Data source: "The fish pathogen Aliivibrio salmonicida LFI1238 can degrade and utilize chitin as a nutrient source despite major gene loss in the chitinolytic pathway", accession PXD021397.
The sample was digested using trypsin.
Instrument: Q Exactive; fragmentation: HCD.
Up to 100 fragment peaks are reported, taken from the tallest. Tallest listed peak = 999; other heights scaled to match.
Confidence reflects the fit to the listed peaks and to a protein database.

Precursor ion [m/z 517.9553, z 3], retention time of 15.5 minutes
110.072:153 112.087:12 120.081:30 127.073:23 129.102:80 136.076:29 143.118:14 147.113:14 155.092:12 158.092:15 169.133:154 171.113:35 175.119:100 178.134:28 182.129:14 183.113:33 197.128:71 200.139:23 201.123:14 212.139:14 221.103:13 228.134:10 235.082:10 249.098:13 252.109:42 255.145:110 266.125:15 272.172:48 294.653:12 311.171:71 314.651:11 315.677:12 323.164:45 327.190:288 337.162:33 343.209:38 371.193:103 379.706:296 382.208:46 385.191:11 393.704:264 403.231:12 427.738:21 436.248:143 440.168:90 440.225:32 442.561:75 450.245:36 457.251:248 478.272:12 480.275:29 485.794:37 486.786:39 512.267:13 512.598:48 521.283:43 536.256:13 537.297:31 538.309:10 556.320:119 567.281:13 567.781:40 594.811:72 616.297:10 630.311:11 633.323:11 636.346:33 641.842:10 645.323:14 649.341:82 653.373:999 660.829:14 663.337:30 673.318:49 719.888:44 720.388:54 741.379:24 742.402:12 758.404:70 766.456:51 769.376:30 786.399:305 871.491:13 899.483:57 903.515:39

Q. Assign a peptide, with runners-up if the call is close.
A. LGVNHQHIPVNAPR
Match probability: 99%
Next best: none found

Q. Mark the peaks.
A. 653.373 y_6 | 786.399 b_7 | 327.190 y_6++ | 393.704 b_7++ | 457.251 y_4 | 169.133 internal-PV-CO | 110.072 immonium H | 556.320 y_5 | 255.145 y_2-NH3 | 175.119 y_1 | 649.341 b_6 | 311.171 internal-PVN | 197.128 internal-PV | 758.404 a_7 | 899.483 b_8 | 720.388 y_13++ isotope | 766.456 y_7 | 272.172 y_2 | 382.208 internal-PVNA | 719.888 y_13++ | 521.283 b_5 | 252.109 internal-NH | 903.515 y_8 | 343.209 y_3 | 450.245 b_8++ | 171.113 b_2 | 636.346 y_6-NH3 | 440.225 y_4-NH3 | 769.376 b_7-NH3 | 266.125 internal-HQ | 158.092 y_1-NH3 | 143.118 a_2 | 871.491 a_8 | 112.087 immonium R-NH3 | 385.191 b_7-NH3++ | 633.323 y_11-NH3++ | 641.842 y_11++

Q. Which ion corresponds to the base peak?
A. m/z: 653.373 | Ion: y_6 | Description: the last 6 residues (PVNAPR), charge 1+